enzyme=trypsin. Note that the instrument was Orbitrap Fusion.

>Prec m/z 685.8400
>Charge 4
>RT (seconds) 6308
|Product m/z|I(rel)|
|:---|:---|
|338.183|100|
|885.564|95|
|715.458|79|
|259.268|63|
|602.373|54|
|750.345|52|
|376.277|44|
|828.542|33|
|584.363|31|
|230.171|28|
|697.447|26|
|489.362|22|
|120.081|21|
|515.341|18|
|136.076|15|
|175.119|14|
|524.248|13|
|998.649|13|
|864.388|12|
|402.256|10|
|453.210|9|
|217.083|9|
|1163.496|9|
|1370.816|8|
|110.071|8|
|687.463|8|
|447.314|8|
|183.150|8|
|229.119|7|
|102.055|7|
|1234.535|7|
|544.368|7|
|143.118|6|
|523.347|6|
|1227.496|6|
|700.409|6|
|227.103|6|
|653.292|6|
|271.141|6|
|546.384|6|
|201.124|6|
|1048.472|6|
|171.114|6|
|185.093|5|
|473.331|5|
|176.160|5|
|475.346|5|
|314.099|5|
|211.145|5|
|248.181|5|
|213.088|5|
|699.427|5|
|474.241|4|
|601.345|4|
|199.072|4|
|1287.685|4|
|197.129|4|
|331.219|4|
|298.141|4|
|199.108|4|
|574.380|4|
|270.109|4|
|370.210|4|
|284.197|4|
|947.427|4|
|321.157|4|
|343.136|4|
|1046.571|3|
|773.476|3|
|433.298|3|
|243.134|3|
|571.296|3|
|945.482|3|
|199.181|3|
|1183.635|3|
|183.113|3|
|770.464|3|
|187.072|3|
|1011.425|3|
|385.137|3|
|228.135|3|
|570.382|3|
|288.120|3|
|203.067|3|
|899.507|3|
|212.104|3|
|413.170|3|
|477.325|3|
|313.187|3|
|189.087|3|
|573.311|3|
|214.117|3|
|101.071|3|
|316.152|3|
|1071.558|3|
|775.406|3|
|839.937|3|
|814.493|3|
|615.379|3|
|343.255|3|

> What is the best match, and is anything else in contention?
1. (+229.16)-TAISLLGLLDSEADTM(+15.99)NPEAN(+0.98)YR | very strong

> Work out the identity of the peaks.
y1	175.12
y2	338.18
y3	453.21
y4	524.25
y5	653.29
y6	750.35
y7	864.39
y8	1011.43
y10	1227.50
b1	331.22
b2	402.26
b3	515.34
b4	602.37
b5	715.46
b6	828.54
b7	885.56
b8	998.65
y2-NH3	321.16
y8-CH4SO	947.43
y9-CH4SO	1048.47
y10-CH4SO	1163.50
y11-CH4SO	1234.54
b4-H2O	584.36
b5-H2O	697.45
a4	574.38
a5	687.46
internal LG-CO	143.12
internal LG	171.11
internal IS-H2O	183.11
internal AD	187.07
internal SE-CO	189.09
internal SE-H2O	199.07
internal PE-CO	199.11
internal IS	201.12
internal DS	203.07
internal NP	212.10
internal SE	217.08
internal PE	227.10
internal LD	229.12
internal SEA-H2O	270.11
internal LLG	284.20
internal SEA	288.12
internal PEA	298.14
internal LDS	316.15
internal PEAN(+0.98)	413.17
imm E	102.06
imm Y	136.08
cleaved tag	230.17

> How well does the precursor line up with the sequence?
Theory gives m/z 685.8442; the error is then -6.1 ppm.

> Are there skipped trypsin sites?
No site was missed.